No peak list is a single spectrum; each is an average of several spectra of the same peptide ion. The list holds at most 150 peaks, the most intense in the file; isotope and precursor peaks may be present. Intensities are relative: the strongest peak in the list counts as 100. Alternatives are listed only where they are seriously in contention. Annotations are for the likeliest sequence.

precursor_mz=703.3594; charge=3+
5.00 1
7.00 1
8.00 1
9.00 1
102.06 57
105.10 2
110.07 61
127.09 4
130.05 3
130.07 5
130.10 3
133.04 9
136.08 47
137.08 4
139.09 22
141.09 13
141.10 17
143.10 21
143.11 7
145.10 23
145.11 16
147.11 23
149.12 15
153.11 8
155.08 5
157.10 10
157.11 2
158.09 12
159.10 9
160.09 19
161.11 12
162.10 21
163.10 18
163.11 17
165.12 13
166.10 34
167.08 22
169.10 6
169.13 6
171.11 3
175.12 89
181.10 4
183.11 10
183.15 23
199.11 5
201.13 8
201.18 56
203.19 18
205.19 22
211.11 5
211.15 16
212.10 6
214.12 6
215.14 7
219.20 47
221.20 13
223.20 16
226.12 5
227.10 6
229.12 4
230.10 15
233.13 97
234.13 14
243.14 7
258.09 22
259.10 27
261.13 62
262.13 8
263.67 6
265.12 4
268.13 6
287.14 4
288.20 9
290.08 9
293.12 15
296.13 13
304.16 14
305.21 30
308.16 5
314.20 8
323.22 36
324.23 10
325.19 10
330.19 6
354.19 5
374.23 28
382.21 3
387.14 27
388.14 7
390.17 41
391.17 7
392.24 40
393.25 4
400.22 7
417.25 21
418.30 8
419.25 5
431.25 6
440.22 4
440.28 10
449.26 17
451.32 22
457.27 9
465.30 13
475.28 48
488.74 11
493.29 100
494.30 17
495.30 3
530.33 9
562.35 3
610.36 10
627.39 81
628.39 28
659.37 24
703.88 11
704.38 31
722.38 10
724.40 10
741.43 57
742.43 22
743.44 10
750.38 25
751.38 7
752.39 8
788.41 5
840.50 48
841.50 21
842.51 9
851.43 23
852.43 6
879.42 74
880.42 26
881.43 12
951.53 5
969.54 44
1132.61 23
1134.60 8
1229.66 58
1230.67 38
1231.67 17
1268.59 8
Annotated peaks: y1 +R = 175.12; y2 +E = 304.16; y3 +L = 417.25; y4 +I = 530.33; y5 +P = 627.39; y5 2+ = 314.20; y6 +N = 741.43; y7 +V = 840.50; y8 +E = 969.54; y9 +Y = 1132.61; y10 +P = 1229.66; b1 +[+304.2054]-S = 392.24; b2 +T = 493.29; b4 +PC[+57.0215] = 750.38; b5 +E = 879.42; b8 +PYE = 1268.59; y1-H2O = 157.11; y1-NH3 = 158.09; y2-NH3 = 287.14; y3-NH3 = 400.22; y5-NH3 = 610.36; y6-NH3 = 724.40; y8-H2O = 951.53; b2-H2O = 475.28; a2 = 465.30; a3 = 562.35; a4 = 722.38; a5 = 851.43; int PIL = 324.23; int NPI = 325.19; int PC[+57.0215]E = 387.14; int EPY = 390.17; int EVNP = 440.22; imm(E) = 102.06; imm(C(cam)) = 133.04; imm(Y) = 136.08; tag ion = 305.21; imm(Y) M+1 = 137.08; int PC[+57.0215]E M+1 = 388.14; int EPY M+1 = 391.17; b1 M+1 = 393.25; b2 M+1 = 494.30; b2 M+2 = 495.30; y5 M+1 = 628.39; y6 M+1 = 742.43; y6 M+2 = 743.44; b4 M+1 = 751.38; y7 M+1 = 841.50; y7 M+2 = 842.51; a5 M+1 = 852.43; b5 M+1 = 880.42; b5 M+2 = 881.43; y10 M+1 = 1230.67; y10 M+2 = 1231.67
Likeliest peptide: [+304.2054]-STPC[+57.0215]EPYEVNPILER
Estimated confidence: confident
Lower-ranked matches: n/a
Theoretical neutral mass: 2107.0563 Da
Share of listed intensity explained: 51%
Organism: Escherichia coli

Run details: The biological material was derived from Escherichia coli. Peptide fragmentation: HCD.